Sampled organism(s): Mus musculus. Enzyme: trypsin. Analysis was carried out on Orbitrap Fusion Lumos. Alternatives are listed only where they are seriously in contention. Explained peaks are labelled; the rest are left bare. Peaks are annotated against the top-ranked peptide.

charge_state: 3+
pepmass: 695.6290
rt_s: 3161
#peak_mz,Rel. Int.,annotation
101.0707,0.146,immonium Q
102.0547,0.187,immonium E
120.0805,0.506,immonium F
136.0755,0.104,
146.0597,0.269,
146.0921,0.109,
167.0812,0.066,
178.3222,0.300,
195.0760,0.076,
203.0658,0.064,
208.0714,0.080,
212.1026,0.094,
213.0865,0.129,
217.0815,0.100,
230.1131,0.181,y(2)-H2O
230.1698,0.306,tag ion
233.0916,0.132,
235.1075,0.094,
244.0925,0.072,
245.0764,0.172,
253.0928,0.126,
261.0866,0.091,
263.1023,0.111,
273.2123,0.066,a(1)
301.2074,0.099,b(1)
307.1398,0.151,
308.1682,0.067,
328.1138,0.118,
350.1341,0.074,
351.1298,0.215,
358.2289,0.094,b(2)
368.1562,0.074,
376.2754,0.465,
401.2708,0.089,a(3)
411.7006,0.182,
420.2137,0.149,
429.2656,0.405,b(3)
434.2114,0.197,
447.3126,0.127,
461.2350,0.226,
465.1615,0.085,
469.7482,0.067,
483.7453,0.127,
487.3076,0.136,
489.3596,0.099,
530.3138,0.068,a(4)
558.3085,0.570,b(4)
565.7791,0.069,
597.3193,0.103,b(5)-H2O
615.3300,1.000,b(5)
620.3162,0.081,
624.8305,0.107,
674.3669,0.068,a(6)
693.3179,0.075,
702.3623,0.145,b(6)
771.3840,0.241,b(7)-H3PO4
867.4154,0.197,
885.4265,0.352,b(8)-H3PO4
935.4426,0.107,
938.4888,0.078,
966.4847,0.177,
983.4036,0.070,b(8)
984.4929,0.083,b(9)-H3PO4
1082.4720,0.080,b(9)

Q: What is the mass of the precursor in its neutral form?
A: 2083.865 Da, found by subtracting 1.00728 from the m/z and multiplying the difference by 3.

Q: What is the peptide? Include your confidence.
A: [+229.1629]-AGAEGSS[+79.9663]NVFSMFDQTQ [good]

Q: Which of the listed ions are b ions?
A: b1, b2, b3, b4, b5, b6, b8 and b9.

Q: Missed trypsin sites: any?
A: No.